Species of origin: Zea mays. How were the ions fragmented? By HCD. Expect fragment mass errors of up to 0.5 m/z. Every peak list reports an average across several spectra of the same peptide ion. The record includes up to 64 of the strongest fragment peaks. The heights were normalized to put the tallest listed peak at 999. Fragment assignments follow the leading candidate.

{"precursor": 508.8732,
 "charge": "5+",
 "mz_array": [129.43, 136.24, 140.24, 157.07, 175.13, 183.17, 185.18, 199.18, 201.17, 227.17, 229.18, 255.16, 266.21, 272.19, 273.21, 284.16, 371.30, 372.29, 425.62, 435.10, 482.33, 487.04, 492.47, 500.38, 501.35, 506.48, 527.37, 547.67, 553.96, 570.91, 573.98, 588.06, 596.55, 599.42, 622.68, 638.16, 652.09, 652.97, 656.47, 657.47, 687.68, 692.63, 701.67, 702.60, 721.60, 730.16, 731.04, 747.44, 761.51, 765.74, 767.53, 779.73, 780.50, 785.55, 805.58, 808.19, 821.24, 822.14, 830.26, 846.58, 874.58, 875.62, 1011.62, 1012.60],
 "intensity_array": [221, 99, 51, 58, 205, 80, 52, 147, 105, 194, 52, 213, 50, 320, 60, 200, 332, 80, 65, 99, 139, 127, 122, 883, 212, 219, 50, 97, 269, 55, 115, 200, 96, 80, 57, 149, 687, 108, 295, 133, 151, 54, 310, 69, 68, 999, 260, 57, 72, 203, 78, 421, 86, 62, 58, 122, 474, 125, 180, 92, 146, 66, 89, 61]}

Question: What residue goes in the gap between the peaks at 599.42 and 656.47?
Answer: The gap amounts to 57.05; the matching residue is glycine (G) at residue mass 57.02.

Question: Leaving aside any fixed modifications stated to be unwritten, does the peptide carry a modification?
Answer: No modification to report.

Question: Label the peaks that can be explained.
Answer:
- 175.13: y1 +R
- 272.19: y2 +P
- 500.38: y4 +EV
- 599.42: y5 +V
- 656.47: y6 +G
- 785.55: y7 +E
- 492.47: y9^2 +TP
- 765.74: y14^2
- 527.37: b4
- 761.51: b6 +PH
- 874.58: b7 +L
- 1011.62: b8 +H
- 506.48: b8^2
- 588.06: b9^2 +Y
- 652.09: b10^2 +Q
- 701.67: b11^2 +V
- 730.16: b12^2 +G
- 487.04: b12^3
- 779.73: b13^2 +V
- 830.26: b14^2 +T
- 553.96: b14^3
- 482.33: y4-18
- 767.53: y7-18
- 692.63: b11-18^2
- 821.24: b14-18^2
- 846.58: a7
- 371.30: y3 or b3
- 136.24: Imm-Y
- 501.35: y4+i
- 657.47: y6+i
- 875.62: b7+i
- 1012.60: b8+i

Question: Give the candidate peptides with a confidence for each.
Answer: LQERPHLHYQVGVTPEGVEVPR (99%)

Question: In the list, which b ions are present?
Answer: b4, b6, b7, b8, b9, b10, b11, b12, b13 and b14.